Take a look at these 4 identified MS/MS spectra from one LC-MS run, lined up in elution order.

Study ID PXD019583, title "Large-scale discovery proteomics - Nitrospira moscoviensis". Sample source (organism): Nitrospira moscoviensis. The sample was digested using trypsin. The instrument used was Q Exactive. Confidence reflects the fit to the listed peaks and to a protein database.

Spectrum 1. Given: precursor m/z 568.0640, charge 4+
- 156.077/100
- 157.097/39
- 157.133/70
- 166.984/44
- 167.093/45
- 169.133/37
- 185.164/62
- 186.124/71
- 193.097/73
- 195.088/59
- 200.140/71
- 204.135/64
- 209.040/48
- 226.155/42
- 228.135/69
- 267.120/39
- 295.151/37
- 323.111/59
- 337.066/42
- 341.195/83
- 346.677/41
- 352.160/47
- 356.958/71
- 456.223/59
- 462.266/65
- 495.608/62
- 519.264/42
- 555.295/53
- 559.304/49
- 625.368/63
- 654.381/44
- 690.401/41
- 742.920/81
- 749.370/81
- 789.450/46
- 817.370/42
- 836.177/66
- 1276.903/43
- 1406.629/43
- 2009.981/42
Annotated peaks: 204.14 y2 +GK, 341.20 y3 +H, 456.22 y4 +D, 555.30 y5 +V, 346.68 y6^2 +H, 749.37 y7 +G, 462.27 b7^2, 625.37 b10^2 +VNI, 789.45 b14^2, 186.12 y2-H2O, 352.16 internal HVD
ID: FERKKPHVNIGTIGHVDHGK - 0.90
Chemical formula: C101H161N33O27
Residues whose order the peaks leave open: F1-H7, V8-I10, G11-I13, G19-K20

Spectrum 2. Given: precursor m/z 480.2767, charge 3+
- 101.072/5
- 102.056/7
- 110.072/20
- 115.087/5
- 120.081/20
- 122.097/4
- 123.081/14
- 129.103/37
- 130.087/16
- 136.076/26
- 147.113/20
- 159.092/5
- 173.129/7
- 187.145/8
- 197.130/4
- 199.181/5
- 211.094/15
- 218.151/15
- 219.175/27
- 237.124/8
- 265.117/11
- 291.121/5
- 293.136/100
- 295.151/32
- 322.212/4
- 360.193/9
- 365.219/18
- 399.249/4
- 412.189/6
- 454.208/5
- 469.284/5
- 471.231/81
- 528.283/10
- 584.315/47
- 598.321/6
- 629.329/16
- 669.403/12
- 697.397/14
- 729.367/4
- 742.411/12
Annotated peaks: 147.11 y1 +K, 218.15 y2 +A, 365.22 y3 +F, 528.28 y4 +Y, 629.33 y5 +T, 742.41 y6 +L, 471.23 b5, 584.32 b6 +L, 697.40 b7 +I, 129.10 y1-H2O, 130.09 y1-NH3, 454.21 b5-NH3, 669.40 a7, 237.12 internal TY-CO, 265.12 internal TY, 412.19 internal TYF, 120.08 imm(F), 136.08 imm(Y)
ID: RAGADLILTYFAK - 0.99
Chemical formula: C67H107N17O18
Residues whose order the peaks leave open: R1-D5

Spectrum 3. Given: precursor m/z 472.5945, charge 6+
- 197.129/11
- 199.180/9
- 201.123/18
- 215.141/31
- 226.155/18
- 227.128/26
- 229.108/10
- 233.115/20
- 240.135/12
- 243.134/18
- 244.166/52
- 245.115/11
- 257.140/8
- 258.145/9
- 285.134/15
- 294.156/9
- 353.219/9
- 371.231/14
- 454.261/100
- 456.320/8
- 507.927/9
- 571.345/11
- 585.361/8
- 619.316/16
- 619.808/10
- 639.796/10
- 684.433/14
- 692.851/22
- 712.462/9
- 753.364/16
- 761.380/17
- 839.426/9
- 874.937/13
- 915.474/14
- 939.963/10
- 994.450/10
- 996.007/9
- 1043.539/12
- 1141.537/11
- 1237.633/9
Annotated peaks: 244.17 y2 +PK, 915.47 y7, 1043.54 y8 +Q, 1237.63 y10 +GH, 619.32 y10^2, 692.85 y11^2 +F, 761.38 y12^2 +H, 507.93 y12^3, 839.43 y14^2 +GV, 874.94 y15^2 +A, 996.01 y17^2 +LE, 226.16 y2-H2O, 294.16 internal GVH, 353.22 internal IKE-H2O, 371.23 internal IKE
ID: GVVTIKELLEAGVHFGHQTNRWNPK - 0.90
Chemical formula: C128H200N38O35
Residues whose order the peaks leave open: G1-L8, L9-E10, G12-V13, G16-H17, T19-N23, P24-K25

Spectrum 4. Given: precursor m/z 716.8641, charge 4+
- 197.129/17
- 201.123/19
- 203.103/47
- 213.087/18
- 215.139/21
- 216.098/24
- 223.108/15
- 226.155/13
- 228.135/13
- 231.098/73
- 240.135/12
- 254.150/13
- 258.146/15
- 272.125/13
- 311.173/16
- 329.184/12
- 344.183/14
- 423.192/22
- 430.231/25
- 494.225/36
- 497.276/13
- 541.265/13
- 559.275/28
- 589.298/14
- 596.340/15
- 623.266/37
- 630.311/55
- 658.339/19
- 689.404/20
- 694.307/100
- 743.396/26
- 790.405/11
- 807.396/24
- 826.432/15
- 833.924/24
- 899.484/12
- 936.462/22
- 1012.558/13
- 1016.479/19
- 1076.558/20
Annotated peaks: 423.19 y3 +M(ox)EK, 494.23 y4 +A, 623.27 y5 +E, 694.31 y6 +A, 807.40 y7 +I, 231.10 b2 +TE, 344.18 b3 +I, 559.28 b5 +SQ, 658.34 b6 +V, 258.15 y2-H2O, 430.23 y4-CH4SO, 630.31 y6-CH4SO, 743.40 y7-CH4SO, 1016.48 y19-NH3^2, 213.09 b2-H2O, 541.27 b5-H2O, 203.10 a2, 197.13 internal TI-H2O, 201.12 internal IS, 215.14 internal TI, 216.10 internal SQ, 228.14 internal QV, 272.13 internal AEA, 311.17 internal ISQ-H2O, 329.18 internal ISQ
ID: TEISQVGTISANNDKTIGDLIAEAM(ox)EK - 0.90
Chemical formula: C119H202N32O47S
Residues whose order the peaks leave open: T1-E2, S4-Q5, G7-L20, M25-K27